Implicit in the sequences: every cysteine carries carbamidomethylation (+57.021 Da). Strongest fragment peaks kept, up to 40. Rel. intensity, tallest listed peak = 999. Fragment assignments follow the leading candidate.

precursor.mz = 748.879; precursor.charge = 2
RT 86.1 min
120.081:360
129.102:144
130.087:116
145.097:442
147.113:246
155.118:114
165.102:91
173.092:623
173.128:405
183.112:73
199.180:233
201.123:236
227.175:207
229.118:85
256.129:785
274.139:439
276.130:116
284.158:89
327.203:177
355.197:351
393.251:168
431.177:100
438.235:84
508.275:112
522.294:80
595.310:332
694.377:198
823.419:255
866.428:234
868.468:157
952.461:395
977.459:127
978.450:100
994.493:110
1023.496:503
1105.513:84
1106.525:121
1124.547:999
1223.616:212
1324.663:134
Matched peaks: 120.081 = imm. F, 129.102 = y1-H2O, 130.087 = y1-NH3, 145.097 = a2, 147.113 = y1, 173.092 = b2, 173.128 = internal-TV-CO, 183.112 = internal-TV-H2O, 201.123 = internal-TV, 229.118 = internal-EV, 256.129 = b3-H2O, 274.139 = b3, 355.197 = b4-H2O, 393.251 = y3, 431.177 = internal-TAEE, 508.275 = y4, 595.310 = y5, 694.377 = y6, 823.419 = y7, 952.461 = y8, 1023.496 = y9, 1124.547 = y10, 1223.616 = y11, 1324.663 = y12
Top candidate: TATVTAEEVSDFVK, probability 0.99
PTMs: none
Elemental formula: C65H105N15O25
Calculated mass: 1495.7406 Da
Matched intensity: 78%
Bonds covered: 11 of 13
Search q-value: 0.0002
Species: Tenebrio molitor
Observed mass: 1495.743 Da

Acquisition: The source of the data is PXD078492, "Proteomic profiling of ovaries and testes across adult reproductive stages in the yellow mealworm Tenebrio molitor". Taxonomy: Tenebrio molitor. Proteolysis was carried out with trypsin. Instrument and fragmentation method: Q Exactive HF, HCD.